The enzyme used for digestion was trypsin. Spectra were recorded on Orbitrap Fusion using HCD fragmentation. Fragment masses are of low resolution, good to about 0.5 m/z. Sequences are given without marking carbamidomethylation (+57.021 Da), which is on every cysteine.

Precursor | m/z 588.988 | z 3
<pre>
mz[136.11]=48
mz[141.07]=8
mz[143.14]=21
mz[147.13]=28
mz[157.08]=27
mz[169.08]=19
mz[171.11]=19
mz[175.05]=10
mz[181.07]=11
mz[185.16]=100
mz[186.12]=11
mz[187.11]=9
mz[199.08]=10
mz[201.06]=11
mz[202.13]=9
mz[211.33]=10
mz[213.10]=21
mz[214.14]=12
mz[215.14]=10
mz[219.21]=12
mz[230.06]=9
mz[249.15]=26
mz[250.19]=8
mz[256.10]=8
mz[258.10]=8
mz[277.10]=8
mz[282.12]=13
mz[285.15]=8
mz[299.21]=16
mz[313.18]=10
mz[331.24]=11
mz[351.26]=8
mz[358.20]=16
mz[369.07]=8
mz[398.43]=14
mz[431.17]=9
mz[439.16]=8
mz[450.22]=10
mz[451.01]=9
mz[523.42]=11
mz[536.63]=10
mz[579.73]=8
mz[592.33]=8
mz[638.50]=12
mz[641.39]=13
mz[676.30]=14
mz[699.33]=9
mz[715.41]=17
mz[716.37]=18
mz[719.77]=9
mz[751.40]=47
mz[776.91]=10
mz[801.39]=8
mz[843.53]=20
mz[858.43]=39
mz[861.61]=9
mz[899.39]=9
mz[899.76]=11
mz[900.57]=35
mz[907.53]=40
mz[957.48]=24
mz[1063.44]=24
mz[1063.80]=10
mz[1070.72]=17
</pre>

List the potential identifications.
LVNSPAIIVGHESSSVR
Probability correct: 99%

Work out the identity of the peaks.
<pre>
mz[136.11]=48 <n/a>
mz[141.07]=8 <n/a>
mz[143.14]=21 <n/a>
mz[147.13]=28 <n/a>
mz[157.08]=27 <y1-H2O>
mz[169.08]=19 <n/a>
mz[171.11]=19 <n/a>
mz[175.05]=10 <y1>
mz[181.07]=11 <n/a>
mz[185.16]=100 <a2>
mz[186.12]=11 <n/a>
mz[187.11]=9 <n/a>
mz[199.08]=10 <n/a>
mz[201.06]=11 <n/a>
mz[202.13]=9 <n/a>
mz[211.33]=10 <n/a>
mz[213.10]=21 <b2>
mz[214.14]=12 <n/a>
mz[215.14]=10 <n/a>
mz[219.21]=12 <n/a>
mz[230.06]=9 <n/a>
mz[249.15]=26 <n/a>
mz[250.19]=8 <n/a>
mz[256.10]=8 <n/a>
mz[258.10]=8 <n/a>
mz[277.10]=8 <n/a>
mz[282.12]=13 <n/a>
mz[285.15]=8 <n/a>
mz[299.21]=16 <a3>
mz[313.18]=10 <n/a>
mz[331.24]=11 <n/a>
mz[351.26]=8 <n/a>
mz[358.20]=16 <n/a>
mz[369.07]=8 <n/a>
mz[398.43]=14 <n/a>
mz[431.17]=9 <n/a>
mz[439.16]=8 <n/a>
mz[450.22]=10 <n/a>
mz[451.01]=9 <n/a>
mz[523.42]=11 <n/a>
mz[536.63]=10 <n/a>
mz[579.73]=8 <n/a>
mz[592.33]=8 <y11²⁺>
mz[638.50]=12 <n/a>
mz[641.39]=13 <n/a>
mz[676.30]=14 <y13²⁺>
mz[699.33]=9 <n/a>
mz[715.41]=17 <n/a>
mz[716.37]=18 <n/a>
mz[719.77]=9 <n/a>
mz[751.40]=47 <n/a>
mz[776.91]=10 <y15²⁺>
mz[801.39]=8 <y7>
mz[843.53]=20 <n/a>
mz[858.43]=39 <y8>
mz[861.61]=9 <n/a>
mz[899.39]=9 <n/a>
mz[899.76]=11 <n/a>
mz[900.57]=35 <n/a>
mz[907.53]=40 <b9>
mz[957.48]=24 <y9>
mz[1063.44]=24 <n/a>
mz[1063.80]=10 <n/a>
mz[1070.72]=17 <n/a>
</pre>

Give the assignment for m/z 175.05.
That's y1 at m/z 175.05, in other words the last residue (R), charge 1+.

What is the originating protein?
Histidine kinase/HSP90-like ATPase domain-containing protein (AB1Y20_009262, A0AB34K0Z7), residues 570 to 586.